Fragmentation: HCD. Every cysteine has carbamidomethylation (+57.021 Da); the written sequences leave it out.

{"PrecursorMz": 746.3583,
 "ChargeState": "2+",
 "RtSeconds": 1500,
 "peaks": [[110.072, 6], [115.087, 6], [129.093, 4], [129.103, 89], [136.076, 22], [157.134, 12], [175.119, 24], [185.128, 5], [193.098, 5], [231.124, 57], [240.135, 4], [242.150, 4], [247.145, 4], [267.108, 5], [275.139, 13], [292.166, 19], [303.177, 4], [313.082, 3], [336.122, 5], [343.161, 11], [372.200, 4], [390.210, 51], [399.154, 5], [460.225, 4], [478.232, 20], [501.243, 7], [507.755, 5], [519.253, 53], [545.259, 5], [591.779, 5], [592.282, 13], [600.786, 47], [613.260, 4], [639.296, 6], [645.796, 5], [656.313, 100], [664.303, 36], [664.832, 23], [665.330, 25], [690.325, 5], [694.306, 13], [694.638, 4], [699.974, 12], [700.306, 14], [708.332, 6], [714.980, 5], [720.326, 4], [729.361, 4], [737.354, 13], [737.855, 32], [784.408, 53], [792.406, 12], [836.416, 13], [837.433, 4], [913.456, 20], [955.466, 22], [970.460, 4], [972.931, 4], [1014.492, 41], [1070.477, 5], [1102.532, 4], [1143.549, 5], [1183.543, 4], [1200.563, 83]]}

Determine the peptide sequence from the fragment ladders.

A neutral mass of 1490.702 Da follows from the precursor at m/z 746.3583 with charge 2+.

y series from the C-terminal end, starting value H2O + H+ (19.018):
y1 175.119: +156.101 = R
y2 303.177: +128.058 = Q
y3 390.210: +87.033 = S
y4 519.253: +129.043 = E
y5 656.313: +137.060 = H
y6 784.408: +128.095 = K
y7 913.456: +129.048 = E
y8 1014.492: +101.036 = T
y9 1143.549: +129.057 = E
y10 1200.563: +57.014 = G
How far from the last y ion to MH+? 291.15 = possibly K + Y

With a proton (1.007) as the starting point, the b ladder from the N-terminus reads:
b2 292.166: +291.159 = possibly K + Y
b(n) 478.232: +186.066 = possibly W, or A + D, or E + G
b(n) 836.416: +358.184 = a gap of unknown composition

What the steps support is [gap 291.159]GETEKHESQR; they leave the rest open.

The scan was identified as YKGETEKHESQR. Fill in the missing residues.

- YK: calculated 291.158, observed 291.159
Whole peptide: calculated 1490.711 Da, measured 1490.702.

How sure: 90%
Explained peaks: 175.12 (y1), 303.18 (y2), 390.21 (y3), 519.25 (y4), 656.31 (y5), 784.41 (y6), 913.46 (y7), 1014.49 (y8), 507.76 (y8++), 1143.55 (y9), 1200.56 (y10), 600.79 (y10++), 664.83 (y11++), 292.17 (b2), 478.23 (b4), 836.42 (b7), 372.20 (y3-H2O), 501.24 (y4-H2O), 1183.54 (y10-NH3), 591.78 (y10-H2O++), 275.14 (b2-NH3), 460.23 (b4-H2O), 955.47 (b8-H2O), 737.35 (precursor-H2O++), 737.86 (precursor-NH3++), 267.11 (internal HE), 110.07 (imm. H), 136.08 (imm. Y), 665.33 (y11++ M+1)